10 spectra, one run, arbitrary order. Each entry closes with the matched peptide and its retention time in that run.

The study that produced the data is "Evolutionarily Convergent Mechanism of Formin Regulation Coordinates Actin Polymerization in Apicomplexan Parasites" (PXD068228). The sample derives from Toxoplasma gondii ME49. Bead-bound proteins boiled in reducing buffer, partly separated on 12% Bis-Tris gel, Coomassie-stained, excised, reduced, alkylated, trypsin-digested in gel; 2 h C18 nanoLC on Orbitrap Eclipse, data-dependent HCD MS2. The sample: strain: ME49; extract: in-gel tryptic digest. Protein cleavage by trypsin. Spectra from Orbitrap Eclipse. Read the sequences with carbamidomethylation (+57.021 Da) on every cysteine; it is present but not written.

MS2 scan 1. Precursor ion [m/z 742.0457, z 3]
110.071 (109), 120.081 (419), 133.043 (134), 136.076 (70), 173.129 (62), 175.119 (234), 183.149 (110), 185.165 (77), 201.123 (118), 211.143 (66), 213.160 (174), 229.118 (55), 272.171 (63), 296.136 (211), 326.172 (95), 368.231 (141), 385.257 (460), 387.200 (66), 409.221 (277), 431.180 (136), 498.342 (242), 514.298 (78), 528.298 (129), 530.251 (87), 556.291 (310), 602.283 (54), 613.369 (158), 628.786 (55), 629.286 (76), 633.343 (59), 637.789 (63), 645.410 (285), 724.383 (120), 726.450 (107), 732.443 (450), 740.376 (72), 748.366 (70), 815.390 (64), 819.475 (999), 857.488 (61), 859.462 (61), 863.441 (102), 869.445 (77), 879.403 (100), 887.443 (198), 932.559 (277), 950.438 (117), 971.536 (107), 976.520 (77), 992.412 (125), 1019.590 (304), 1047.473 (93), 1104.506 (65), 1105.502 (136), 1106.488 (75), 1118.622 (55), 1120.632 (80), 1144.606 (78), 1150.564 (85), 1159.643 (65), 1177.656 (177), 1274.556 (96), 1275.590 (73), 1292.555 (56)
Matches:
1. SAHLFPSFCGTSLSSFLPLR, 99%
Fragment assignments: 175.119 y1 | 385.257 y3 | 498.342 y4 | 645.410 y5 | 732.443 y6 | 819.475 y7 | 932.559 y8 | 1019.590 y9 | 1120.632 y10 | 1177.656 y11 | 296.136 b3 | 409.221 b4 | 556.291 b5 | 740.376 b7 | 887.443 b8 | 1047.473 b9 | 368.231 y3-NH3 | 1159.643 y11-H2O | 1274.556 b12-H2O | 637.789 b12-H2O(2+) | 528.298 a5 | 173.129 int. SL-CO | 183.149 int. LP-CO | 201.123 int. SL | 211.143 int. LP | 110.071 Imm-H | 120.081 Imm-F | 133.043 Imm-C(cam)
Elution time: 108.0 minutes

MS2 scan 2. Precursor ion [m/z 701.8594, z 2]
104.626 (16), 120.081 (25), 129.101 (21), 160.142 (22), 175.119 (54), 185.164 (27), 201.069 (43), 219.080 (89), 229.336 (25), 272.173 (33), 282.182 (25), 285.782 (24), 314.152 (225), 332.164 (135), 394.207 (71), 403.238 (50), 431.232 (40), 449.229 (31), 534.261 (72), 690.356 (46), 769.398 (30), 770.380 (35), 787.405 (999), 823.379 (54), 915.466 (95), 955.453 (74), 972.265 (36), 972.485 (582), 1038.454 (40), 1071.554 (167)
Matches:
1. MSLVGQPGVSQSGR, 99%
Fragment assignments: 175.119 y1 | 534.261 y5 | 690.356 y7 | 787.405 y8 | 394.207 y8(2+) | 915.466 y9 | 972.485 y10 | 1071.554 y11 | 219.080 b2 | 332.164 b3 | 431.232 b4 | 770.380 b8 | 769.398 y8-H2O | 449.229 y9-H2O(2+) | 955.453 y10-NH3 | 201.069 b2-H2O | 314.152 b3-H2O | 403.238 a4
Elution time: 40.5 minutes

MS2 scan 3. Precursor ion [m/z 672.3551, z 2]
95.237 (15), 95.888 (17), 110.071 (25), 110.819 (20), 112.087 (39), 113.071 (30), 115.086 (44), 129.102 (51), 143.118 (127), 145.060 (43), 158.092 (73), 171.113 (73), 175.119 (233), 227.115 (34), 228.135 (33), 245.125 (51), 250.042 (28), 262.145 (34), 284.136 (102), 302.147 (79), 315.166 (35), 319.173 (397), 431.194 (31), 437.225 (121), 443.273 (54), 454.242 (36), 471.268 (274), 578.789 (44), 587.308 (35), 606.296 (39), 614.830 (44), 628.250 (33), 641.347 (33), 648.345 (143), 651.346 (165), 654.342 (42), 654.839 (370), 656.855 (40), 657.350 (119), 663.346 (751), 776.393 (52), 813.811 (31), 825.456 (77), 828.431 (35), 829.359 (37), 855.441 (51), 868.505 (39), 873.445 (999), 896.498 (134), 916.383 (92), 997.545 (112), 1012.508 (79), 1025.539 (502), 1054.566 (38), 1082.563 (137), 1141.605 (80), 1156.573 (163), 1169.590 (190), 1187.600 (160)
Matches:
1. GLGSRPLGSAEGSR, 99%
Fragment assignments: 175.119 y1 | 319.173 y3 | 776.393 y8 | 873.445 y9 | 437.225 y9(2+) | 587.308 y12(2+) | 171.113 b2 | 228.135 b3 | 315.166 b4 | 471.268 b5 | 825.456 b9 | 896.498 b10 | 1025.539 b11 | 1082.563 b12 | 1169.590 b13 | 158.092 y1-NH3 | 245.125 y2-NH3 | 302.147 y3-NH3 | 431.194 y4-NH3 | 855.441 y9-H2O | 1012.508 y10-NH3 | 1156.573 y12-NH3 | 578.789 y12-NH3(2+) | 454.242 b5-NH3 | 143.118 a2 | 443.273 a5 | 868.505 a10 | 997.545 a11 | 1054.566 a12 | 1141.605 a13 | 663.346 precursor-H2O(2+) | 145.060 int. GS | 112.087 Imm-R-NH3
Elution time: 17.5 minutes

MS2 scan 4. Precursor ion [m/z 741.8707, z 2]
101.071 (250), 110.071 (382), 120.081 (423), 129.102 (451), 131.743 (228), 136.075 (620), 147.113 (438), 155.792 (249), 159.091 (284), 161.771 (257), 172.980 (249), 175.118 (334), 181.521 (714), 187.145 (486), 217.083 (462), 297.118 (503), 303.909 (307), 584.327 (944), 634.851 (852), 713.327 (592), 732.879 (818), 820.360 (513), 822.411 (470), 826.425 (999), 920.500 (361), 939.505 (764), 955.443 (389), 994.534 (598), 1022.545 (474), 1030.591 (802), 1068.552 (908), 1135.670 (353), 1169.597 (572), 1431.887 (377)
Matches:
1. QGQTELLNYFNR, 99%
Fragment assignments: 175.118 y1 | 713.327 y5 | 826.425 y6 | 939.505 y7 | 1068.552 y8 | 1169.597 y9 | 297.118 b3-NH3 | 101.071 a1 | 732.879 precursor-H2O(2+) | 120.081 Imm-F | 136.075 Imm-Y
Elution time: 74.8 minutes

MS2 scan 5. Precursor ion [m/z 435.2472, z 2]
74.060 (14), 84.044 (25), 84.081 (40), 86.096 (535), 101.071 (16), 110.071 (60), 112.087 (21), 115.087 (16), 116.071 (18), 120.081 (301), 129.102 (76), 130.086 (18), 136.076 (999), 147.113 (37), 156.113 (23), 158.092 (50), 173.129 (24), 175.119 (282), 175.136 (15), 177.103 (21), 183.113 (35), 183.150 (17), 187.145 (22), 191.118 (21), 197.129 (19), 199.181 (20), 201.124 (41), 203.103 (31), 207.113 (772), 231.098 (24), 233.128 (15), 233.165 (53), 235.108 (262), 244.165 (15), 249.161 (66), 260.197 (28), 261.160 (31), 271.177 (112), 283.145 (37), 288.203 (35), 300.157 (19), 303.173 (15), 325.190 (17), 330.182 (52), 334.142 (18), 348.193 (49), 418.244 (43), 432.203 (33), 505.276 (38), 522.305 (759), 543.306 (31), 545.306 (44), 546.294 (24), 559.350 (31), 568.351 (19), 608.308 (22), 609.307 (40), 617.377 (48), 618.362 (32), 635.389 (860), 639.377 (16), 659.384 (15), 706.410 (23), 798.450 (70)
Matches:
1. AYISFLR, 98%
Fragment assignments: 175.119 y1 | 288.203 y2 | 522.305 y4 | 635.389 y5 | 798.450 y6 | 235.108 b2 | 348.193 b3 | 158.092 y1-NH3 | 271.177 y2-NH3 | 418.244 y3-NH3 | 505.276 y4-NH3 | 617.377 y5-H2O | 618.362 y5-NH3 | 330.182 b3-H2O | 207.113 a2 | 173.129 int. IS-CO | 183.113 int. IS-H2O | 201.124 int. IS | 233.165 int. FL-CO | 261.160 int. FL | 86.096 Imm-L/I | 112.087 Imm-R-NH3 | 120.081 Imm-F | 136.076 Imm-Y
Elution time: 65.5 minutes

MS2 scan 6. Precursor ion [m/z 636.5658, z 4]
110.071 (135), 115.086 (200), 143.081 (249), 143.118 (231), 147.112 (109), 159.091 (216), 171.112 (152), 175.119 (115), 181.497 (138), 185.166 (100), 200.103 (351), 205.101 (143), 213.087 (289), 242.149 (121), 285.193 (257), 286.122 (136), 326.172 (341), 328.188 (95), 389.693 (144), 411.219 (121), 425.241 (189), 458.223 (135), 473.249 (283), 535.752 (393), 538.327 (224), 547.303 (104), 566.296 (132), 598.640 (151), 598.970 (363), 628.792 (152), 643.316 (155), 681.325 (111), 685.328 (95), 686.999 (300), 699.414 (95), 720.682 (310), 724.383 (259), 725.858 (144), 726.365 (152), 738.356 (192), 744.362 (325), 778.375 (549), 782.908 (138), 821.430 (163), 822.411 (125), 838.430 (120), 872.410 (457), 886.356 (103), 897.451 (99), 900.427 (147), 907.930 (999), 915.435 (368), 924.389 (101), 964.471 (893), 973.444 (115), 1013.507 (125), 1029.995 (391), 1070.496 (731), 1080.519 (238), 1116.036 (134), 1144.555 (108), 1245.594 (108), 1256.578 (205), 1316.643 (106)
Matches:
1. AAGLATMIATMRPDIDHPDEYVR, 99%
Fragment assignments: 175.119 y1 | 566.296 y4 | 681.325 y5 | 778.375 y6 | 389.693 y6(2+) | 915.435 y7 | 458.223 y7(2+) | 872.410 y14(2+) | 907.930 y15(2+) | 964.471 y16(2+) | 643.316 y16(3+) | 1029.995 y17(2+) | 686.999 y17(3+) | 1080.519 y18(2+) | 720.682 y18(3+) | 1116.036 y19(2+) | 744.362 y19(3+) | 143.081 b2 | 200.103 b3 | 115.086 a2 | 143.118 int. GL-CO | 171.112 int. GL | 213.087 int. PD | 242.149 int. AGL | 326.172 int. PDI | 110.071 Imm-H
Elution time: 85.7 minutes

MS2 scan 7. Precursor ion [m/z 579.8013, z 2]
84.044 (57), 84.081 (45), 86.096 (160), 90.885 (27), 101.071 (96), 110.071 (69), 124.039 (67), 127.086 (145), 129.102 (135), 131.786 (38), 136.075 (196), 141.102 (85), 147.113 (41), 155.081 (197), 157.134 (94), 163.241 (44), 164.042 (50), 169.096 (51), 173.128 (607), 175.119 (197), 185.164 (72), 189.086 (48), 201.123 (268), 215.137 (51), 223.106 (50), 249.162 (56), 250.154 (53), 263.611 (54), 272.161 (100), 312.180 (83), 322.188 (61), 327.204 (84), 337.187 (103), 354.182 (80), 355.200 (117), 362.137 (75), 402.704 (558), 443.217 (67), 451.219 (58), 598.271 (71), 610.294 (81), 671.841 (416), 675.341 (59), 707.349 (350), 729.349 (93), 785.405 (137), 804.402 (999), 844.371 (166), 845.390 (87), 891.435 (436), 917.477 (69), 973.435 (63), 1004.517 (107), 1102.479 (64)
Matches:
1. GPLSPPYGSQR, 99%
Fragment assignments: 175.119 y1 | 610.294 y5 | 707.349 y6 | 354.182 y6(2+) | 804.402 y7 | 402.704 y7(2+) | 891.435 y8 | 1004.517 y9 | 155.081 b2 | 355.200 b4 | 250.154 b3-H2O | 337.187 b4-H2O | 127.086 a2 | 327.204 a4 | 173.128 int. LS-CO | 201.123 int. LS | 84.044 Imm-Q-NH3 | 86.096 Imm-L/I | 101.071 Imm-Q | 136.075 Imm-Y
Elution time: 33.0 minutes

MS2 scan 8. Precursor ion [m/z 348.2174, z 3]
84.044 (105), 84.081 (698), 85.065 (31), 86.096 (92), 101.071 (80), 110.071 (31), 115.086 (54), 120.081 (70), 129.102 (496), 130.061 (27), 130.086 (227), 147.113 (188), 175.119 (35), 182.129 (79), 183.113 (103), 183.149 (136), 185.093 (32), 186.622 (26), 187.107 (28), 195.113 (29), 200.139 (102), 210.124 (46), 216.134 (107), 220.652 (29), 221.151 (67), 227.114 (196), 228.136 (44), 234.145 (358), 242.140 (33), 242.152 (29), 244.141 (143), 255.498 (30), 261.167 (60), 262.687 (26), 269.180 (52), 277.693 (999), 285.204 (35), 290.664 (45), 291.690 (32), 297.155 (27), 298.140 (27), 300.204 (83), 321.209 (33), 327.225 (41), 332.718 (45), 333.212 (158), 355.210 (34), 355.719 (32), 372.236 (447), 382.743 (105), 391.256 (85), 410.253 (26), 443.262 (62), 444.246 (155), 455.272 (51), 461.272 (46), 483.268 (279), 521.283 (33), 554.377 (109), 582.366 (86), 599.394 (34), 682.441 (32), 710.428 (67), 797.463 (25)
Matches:
1. SRKPIQVSK, 99%
Fragment assignments: 147.113 y1 | 234.145 y2 | 333.212 y3 | 461.272 y4 | 244.141 b2 | 372.236 b3 | 186.622 b3(2+) | 291.690 b5(2+) | 710.428 b6 | 355.719 b6(2+) | 129.102 y1-H2O | 130.086 y1-NH3 | 216.134 y2-H2O | 443.262 y4-H2O | 444.246 y4-NH3 | 227.114 b2-NH3 | 355.210 b3-NH3 | 84.044 Imm-Q-NH3 | 84.081 Imm-K-NH3 | 86.096 Imm-L/I | 101.071 Imm-Q
Elution time: 11.7 minutes

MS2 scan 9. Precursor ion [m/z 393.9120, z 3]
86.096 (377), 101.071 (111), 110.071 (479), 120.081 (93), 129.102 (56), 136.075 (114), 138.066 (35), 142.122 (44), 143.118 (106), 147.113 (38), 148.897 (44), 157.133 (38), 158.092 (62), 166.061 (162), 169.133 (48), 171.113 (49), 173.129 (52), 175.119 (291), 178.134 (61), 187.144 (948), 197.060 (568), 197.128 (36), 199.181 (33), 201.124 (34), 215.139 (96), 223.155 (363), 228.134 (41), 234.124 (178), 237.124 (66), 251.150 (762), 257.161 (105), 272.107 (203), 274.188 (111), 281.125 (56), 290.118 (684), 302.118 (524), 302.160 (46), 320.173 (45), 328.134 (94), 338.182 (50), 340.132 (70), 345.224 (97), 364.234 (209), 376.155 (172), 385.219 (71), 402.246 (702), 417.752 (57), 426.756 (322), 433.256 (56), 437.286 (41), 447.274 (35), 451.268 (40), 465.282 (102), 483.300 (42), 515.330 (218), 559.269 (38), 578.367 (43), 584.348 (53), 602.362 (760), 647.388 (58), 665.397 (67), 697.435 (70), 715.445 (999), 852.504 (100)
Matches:
1. TLLHLSLGAVR, 99%
Fragment assignments: 175.119 y1 | 274.188 y2 | 345.224 y3 | 402.246 y4 | 515.330 y5 | 602.362 y6 | 715.445 y7 | 852.504 y8 | 426.756 y8(2+) | 483.300 y9(2+) | 215.139 b2 | 465.282 b4 | 578.367 b5 | 665.397 b6 | 158.092 y1-NH3 | 257.161 y2-NH3 | 385.219 y4-NH3 | 584.348 y6-H2O | 697.435 y7-H2O | 417.752 y8-H2O(2+) | 197.128 b2-H2O | 447.274 b4-H2O | 647.388 b6-H2O | 187.144 a2 | 437.286 a4 | 143.118 int. LG-CO | 171.113 int. LG | 173.129 int. LS-CO | 201.124 int. LS | 223.155 int. LH-CO | 228.134 int. GAV | 251.150 int. LH | 320.173 int. HLS-H2O | 338.182 int. HLS | 364.234 int. LLH | 451.268 int. LHLS | 86.096 Imm-L/I | 110.071 Imm-H
Elution time: 66.2 minutes

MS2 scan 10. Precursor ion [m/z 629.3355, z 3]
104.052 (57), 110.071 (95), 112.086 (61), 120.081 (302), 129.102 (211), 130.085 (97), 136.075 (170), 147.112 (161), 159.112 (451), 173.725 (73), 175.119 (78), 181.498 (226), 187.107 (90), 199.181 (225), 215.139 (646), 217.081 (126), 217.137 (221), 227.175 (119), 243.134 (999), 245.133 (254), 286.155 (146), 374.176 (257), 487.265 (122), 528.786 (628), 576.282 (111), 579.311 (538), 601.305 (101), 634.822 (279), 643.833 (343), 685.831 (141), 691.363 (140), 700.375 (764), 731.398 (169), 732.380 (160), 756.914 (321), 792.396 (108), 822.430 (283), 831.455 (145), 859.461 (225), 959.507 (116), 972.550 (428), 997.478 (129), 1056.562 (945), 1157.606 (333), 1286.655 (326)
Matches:
1. LEMLLETPQVRPCATK, 99%
Fragment assignments: 147.112 y1 | 576.282 y5 | 732.380 y6 | 831.455 y7 | 959.507 y8 | 1056.562 y9 | 528.786 y9(2+) | 1157.606 y10 | 579.311 y10(2+) | 1286.655 y11 | 643.833 y11(2+) | 700.375 y12(2+) | 756.914 y13(2+) | 822.430 y14(2+) | 243.134 b2 | 374.176 b3 | 487.265 b4 | 129.102 y1-H2O | 130.085 y1-NH3 | 634.822 y11-H2O(2+) | 691.363 y12-H2O(2+) | 215.139 a2 | 199.181 int. LL-CO | 217.137 int. ML-CO | 227.175 int. LL | 245.133 int. ML | 104.052 Imm-M | 112.086 Imm-R-NH3
Elution time: 67.8 minutes